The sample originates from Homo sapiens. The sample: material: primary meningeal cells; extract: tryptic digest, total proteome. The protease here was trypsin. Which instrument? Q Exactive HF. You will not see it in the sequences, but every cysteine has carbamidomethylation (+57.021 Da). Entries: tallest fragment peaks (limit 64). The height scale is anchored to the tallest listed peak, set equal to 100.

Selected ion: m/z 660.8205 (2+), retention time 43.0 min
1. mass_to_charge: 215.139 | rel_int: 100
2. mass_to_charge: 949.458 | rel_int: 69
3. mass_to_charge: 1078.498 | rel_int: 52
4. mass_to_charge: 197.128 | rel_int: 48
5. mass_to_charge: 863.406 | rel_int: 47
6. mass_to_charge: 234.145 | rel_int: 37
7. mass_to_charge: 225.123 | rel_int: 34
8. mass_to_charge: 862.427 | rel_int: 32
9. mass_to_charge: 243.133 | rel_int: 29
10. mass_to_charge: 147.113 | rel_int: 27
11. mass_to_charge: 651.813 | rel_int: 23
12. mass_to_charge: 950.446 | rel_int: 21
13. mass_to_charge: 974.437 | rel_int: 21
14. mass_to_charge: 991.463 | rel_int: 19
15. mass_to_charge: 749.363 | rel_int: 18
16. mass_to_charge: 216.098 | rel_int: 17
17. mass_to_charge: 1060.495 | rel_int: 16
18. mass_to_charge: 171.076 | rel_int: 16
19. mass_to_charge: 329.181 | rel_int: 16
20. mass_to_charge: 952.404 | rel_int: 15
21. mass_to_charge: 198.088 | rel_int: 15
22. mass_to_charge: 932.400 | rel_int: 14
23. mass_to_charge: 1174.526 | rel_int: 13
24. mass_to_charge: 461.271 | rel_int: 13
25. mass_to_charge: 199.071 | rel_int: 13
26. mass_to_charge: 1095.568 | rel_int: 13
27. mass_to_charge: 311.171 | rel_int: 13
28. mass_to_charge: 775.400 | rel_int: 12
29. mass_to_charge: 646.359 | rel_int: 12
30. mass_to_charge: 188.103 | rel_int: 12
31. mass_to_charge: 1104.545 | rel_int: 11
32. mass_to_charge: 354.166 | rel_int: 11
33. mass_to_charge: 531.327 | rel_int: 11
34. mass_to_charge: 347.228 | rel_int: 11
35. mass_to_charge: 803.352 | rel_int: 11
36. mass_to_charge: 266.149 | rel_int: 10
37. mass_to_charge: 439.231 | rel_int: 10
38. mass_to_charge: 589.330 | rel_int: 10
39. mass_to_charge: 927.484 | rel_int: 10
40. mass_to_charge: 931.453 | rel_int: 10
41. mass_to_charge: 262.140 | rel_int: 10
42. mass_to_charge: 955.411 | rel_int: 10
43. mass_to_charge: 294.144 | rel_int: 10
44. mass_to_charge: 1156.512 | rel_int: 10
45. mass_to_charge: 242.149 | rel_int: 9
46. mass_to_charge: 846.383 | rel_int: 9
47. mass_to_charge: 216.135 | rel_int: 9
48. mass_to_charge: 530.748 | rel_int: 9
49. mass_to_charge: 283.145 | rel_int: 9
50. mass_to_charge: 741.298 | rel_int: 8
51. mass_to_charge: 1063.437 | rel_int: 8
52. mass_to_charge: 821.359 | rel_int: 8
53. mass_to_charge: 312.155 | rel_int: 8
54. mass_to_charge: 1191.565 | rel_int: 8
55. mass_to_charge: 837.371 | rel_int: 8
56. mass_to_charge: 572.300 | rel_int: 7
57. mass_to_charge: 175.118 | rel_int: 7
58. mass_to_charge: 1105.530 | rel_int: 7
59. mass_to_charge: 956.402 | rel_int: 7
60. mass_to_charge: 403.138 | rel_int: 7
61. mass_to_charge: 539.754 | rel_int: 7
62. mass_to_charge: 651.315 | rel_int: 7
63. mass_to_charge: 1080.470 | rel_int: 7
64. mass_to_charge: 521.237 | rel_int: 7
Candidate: ELESSEDRLDK 99%
PTMs: none
Theoretical neutral mass: 1319.6205 Da
Precursor mass error: +4.5 ppm
Matched intensity: 46%
Bond coverage: 9 of 10
Protein match: Leucine zipper protein 1 (LUZP1, Q86V48)
Peak assignments:
ion	m/z
y1	147.113
a2	215.139
b2-H2O	225.123
b2	243.133
y2	262.140
b3-H2O	354.166
b9-H2O++	521.237
y9-H2O++	530.748
y4	531.327
y9++	539.754
y5	646.359
parent-H2O++	651.813
y6	775.400
y7	862.427
y8-H2O	931.453
y8	949.458
y9-H2O	1060.495
y9	1078.498
b10-H2O	1156.512
b10	1174.526
y10	1191.565
Probably mixed in: QSLQNCQNLSK/2 at m/z 660.32, with b2 216.098, y2 234.145, b3 329.181, y3 347.228, y4 461.271, y5 589.330, y6 749.363, y7 863.406, y8 991.463, y9 1104.545